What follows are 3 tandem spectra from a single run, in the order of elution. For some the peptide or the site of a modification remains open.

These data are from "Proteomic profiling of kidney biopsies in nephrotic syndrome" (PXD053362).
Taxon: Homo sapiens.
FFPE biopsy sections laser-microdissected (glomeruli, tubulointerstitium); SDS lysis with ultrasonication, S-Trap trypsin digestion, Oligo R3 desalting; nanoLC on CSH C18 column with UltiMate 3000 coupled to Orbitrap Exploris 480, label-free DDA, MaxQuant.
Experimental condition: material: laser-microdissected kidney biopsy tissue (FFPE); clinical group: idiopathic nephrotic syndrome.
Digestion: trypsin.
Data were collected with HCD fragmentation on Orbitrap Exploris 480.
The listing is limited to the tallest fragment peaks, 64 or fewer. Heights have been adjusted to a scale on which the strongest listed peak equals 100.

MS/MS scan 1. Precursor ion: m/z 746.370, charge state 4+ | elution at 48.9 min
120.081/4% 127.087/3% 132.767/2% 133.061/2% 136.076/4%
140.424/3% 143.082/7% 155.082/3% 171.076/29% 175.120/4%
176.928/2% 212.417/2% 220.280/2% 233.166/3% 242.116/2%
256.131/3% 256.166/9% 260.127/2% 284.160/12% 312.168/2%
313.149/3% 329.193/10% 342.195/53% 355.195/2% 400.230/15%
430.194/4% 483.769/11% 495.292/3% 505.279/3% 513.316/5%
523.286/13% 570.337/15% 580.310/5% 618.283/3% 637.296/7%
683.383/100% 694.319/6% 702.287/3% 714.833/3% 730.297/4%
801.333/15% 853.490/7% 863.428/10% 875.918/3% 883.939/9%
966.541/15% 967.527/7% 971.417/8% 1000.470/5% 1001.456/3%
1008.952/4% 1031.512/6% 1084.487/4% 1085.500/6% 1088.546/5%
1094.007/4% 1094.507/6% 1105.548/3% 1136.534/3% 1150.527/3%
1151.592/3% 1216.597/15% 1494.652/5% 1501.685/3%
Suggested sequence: no confident match

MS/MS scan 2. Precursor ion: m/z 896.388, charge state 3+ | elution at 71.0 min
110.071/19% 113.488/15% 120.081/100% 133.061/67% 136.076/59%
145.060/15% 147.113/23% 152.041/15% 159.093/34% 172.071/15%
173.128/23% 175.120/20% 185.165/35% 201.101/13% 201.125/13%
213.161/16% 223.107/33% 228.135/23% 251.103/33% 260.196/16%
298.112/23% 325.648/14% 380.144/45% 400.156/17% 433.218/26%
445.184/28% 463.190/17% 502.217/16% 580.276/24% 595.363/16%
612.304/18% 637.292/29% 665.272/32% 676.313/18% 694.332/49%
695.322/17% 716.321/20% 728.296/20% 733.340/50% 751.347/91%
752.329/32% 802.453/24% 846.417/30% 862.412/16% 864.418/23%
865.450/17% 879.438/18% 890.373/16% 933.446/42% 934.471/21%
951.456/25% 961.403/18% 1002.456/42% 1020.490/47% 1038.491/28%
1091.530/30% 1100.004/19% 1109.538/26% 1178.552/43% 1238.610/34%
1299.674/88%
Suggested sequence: GGGGSFGYSYGGGSGGGFSASS[-18.0106]LGGGFGGGSR (very weak) or GGGGSFGYSYGGGSGGGFSAS[-18.0106]SLGGGFGGGSR (very weak)
Assignments, assuming the first:
175.120 y1
433.218 y5
580.276 y6
694.332 y8
751.347 y9
864.418 y10
933.446 y11
1020.490 y12
1091.530 y13
1178.552 y14
172.071 b3
463.190 b6
676.313 y8-H2O
733.340 y9-H2O
846.417 y10-H2O
1002.456 y12-H2O
298.112 b5-H2O
445.184 b6-H2O
665.272 b8-H2O
890.373 parent-H2O^3
145.060 int. GS
223.107 int. YS-CO
228.135 int. LGG
251.103 int. YS
120.081 imm(F)
136.076 imm(Y)

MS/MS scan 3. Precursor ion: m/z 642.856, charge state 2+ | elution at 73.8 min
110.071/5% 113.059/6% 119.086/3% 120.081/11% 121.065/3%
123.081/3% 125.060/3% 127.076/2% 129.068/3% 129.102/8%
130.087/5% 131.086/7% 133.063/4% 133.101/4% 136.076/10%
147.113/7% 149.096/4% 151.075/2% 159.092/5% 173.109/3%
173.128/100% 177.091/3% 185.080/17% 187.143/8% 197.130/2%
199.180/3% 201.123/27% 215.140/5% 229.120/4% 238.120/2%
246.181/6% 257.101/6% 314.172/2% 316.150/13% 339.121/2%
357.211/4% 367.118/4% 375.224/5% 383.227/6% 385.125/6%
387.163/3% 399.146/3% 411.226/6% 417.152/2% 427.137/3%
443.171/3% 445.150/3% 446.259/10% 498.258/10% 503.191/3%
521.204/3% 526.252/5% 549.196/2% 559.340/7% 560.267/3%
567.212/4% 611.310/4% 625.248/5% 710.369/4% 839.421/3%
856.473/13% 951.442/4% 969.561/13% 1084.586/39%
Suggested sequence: SLDLD[-18.0106]SIIAEVK (moderate) or SLDLDS[-18.0106]IIAEVK (very weak)
Assignments, assuming the first:
147.113 y1
246.181 y2
375.224 y3
446.259 y4
559.340 y5
856.473 y8
969.561 y9
1084.586 y10
201.123 b2
316.150 b3
526.252 b5
129.102 y1-H2O
130.087 y1-NH3
357.211 y3-H2O
411.226 b4-H2O
173.128 a2
498.258 a5
229.120 int. LD
314.172 int. IAE